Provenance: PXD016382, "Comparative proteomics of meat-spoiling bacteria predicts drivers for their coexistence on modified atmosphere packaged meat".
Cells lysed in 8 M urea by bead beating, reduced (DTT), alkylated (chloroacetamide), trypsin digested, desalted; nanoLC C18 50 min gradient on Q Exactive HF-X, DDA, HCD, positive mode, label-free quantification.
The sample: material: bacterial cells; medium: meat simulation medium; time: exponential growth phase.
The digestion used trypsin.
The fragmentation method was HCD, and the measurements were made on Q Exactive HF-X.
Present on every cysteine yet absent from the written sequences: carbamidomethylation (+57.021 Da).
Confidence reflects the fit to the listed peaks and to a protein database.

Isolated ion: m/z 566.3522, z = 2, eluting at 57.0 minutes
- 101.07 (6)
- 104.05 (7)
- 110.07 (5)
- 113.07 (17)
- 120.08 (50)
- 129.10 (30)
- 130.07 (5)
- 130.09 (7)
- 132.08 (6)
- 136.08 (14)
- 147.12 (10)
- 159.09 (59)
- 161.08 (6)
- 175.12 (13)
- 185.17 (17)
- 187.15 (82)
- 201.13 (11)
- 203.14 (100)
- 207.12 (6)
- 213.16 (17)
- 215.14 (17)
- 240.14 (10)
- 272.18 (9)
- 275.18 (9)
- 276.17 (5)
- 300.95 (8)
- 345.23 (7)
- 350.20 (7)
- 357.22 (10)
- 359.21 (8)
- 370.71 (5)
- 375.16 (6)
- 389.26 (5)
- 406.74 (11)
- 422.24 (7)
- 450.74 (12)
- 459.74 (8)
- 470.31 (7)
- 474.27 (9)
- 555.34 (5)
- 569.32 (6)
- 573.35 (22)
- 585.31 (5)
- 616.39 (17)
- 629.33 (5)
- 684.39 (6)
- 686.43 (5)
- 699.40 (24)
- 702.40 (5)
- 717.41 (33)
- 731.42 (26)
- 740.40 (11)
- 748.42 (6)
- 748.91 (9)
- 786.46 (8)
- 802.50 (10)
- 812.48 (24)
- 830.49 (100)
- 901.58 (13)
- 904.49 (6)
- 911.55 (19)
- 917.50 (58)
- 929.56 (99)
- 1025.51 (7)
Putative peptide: KVMTIGSLVLA, near certain
PTMs: none; Molecular formula: C51H94N12O14S; Theoretical neutral mass: 1130.6733 Da; Error: +14.6 ppm
Interpreted peaks: y2 at 203.14; b3 at 359.21; b5 at 573.35; b7 at 717.41; b8 at 830.49; b9 at 929.56; b5-H2O at 555.34; b7-H2O at 699.40; b7-H2O^2+ at 350.20; b8-H2O at 812.48; b8-H2O^2+ at 406.74; b9-H2O at 911.55; a8 at 802.50; int. GSLV at 357.22; immonium M at 104.05